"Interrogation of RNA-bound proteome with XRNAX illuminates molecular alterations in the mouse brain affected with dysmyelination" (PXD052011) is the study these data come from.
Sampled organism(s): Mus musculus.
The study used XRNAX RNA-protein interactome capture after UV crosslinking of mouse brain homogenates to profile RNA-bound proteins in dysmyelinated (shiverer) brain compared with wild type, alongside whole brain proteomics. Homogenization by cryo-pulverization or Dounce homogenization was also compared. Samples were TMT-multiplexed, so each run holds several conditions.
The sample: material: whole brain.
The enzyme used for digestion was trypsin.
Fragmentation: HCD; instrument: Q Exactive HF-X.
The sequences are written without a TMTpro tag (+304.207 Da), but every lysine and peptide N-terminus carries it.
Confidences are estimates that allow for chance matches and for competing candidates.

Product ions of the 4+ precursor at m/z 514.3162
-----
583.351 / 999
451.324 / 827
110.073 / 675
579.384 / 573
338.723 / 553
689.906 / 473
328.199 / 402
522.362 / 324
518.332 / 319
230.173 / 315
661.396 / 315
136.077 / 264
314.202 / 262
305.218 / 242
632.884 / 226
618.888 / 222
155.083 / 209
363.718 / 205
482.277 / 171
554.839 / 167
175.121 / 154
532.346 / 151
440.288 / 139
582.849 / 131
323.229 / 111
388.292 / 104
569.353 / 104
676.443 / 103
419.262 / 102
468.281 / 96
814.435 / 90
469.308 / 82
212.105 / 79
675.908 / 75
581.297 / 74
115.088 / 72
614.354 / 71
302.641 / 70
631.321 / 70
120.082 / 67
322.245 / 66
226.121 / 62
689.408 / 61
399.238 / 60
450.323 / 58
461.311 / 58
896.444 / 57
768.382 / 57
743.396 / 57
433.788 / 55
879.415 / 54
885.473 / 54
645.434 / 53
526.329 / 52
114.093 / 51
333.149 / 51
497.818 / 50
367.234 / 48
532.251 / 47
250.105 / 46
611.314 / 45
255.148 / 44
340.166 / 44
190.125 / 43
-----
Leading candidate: KEAGGGGVGGPGAK, probability 99%
Modified residues: only the fixed ones
Theoretical neutral mass: 2053.2102 Da
Error: +12.4 ppm
Intensity explained: 50%
Bond coverage: 12 of 13
From protein: SERPINE1 mRNA-binding protein 1 (Serbp1, Q9CY58)
Measured neutral mass: 2053.236 Da
Residues whose order the peaks leave open: K1-E2
Peak assignments: int GP 155.083, int GGP 212.105, int PGA 226.121, intact tag 305.218, y4++ 338.723, y5++ 367.234, b2++ 433.788, y1 451.324, b3++ 469.308, b4++ 497.818, y2 522.362, b5++ 526.329, b6++ 554.839, y3 579.384, b7++ 583.351, b8++ 632.884, b9++ 661.396, y4 676.443, b10++ 689.906